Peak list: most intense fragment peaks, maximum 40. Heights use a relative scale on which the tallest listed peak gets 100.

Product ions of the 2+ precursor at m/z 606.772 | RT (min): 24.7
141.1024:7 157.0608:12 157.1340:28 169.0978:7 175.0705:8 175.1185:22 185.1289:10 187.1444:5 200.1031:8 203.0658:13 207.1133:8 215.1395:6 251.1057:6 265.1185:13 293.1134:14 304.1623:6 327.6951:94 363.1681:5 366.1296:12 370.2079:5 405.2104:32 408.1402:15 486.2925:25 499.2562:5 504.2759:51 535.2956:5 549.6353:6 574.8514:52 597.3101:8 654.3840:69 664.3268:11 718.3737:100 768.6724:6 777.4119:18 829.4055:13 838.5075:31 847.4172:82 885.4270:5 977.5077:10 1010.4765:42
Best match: SDYEDVVTER (confidence 99%)
PTMs: none
Formula: C50H77N13O22
Order not shown by the fragments: S1-D2, D5-V6
Marked peaks:
141.1024 7 none
157.0608 12 none
157.1340 28 none
169.0978 7 none
175.0705 8 a2
175.1185 22 y1
185.1289 10 none
187.1444 5 none
200.1031 8 none
203.0658 13 b2
207.1133 8 none
215.1395 6 none
251.1057 6 none
265.1185 13 int(YE-28)
293.1134 14 int(YE)
304.1623 6 y2
327.6951 94 none
363.1681 5 none
366.1296 12 b3
370.2079 5 none
405.2104 32 y3
408.1402 15 int(DYE)
486.2925 25 none
499.2562 5 none
504.2759 51 y4
535.2956 5 none
549.6353 6 none
574.8514 52 none
597.3101 8 none
654.3840 69 none
664.3268 11 none
718.3737 100 y6
768.6724 6 none
777.4119 18 none
829.4055 13 y7-18
838.5075 31 none
847.4172 82 y7
885.4270 5 none
977.5077 10 none
1010.4765 42 y8

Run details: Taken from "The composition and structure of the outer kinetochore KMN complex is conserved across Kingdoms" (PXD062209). Source species: Arabidopsis thaliana. Protease used: trypsin. Instrument used: Q Exactive.